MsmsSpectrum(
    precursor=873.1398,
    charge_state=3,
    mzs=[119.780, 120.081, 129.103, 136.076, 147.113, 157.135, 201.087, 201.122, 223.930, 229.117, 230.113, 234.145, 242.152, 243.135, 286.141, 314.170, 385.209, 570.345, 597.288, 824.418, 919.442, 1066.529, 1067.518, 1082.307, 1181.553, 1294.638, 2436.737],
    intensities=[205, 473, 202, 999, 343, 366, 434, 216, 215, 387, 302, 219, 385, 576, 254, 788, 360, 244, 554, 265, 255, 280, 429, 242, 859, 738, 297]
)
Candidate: EALAVGIGIVEATVIDEINIYEASK (0.90)
PTMs: none | Elemental formula: C117H193N27O40 | Calculated monoisotopic mass: 2616.3898 Da | Precursor mass error: +3.0 ppm | Share of listed intensity explained: 66% | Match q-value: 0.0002 | Precursor neutral mass: 2616.398 Da | Stretches of unproven order: E1-A2, V5-V14, E17-I18, N19-I20, Y21-A23
Identified fragments: 129.103 is y1-H2O; 136.076 is immonium Y; 147.113 is y1; 201.087 is b2; 201.122 is internal TV; 229.117 is internal VE; 234.145 is y2; 243.135 is internal EI; 314.170 is b3; 385.209 is b4; 597.288 is y5; 824.418 is y7; 1066.529 is y9; 1181.553 is y10; 1294.638 is y11

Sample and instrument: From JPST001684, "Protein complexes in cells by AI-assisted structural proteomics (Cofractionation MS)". Source species: Bacillus subtilis subsp. subtilis str. 168. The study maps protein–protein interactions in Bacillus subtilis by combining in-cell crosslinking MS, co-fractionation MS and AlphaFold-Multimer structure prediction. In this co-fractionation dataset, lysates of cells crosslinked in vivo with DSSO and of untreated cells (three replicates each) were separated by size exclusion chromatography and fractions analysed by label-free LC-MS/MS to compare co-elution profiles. Experimental condition: strain: 168. The peptides come from proteins digested with trypsin. Spectra from Q Exactive.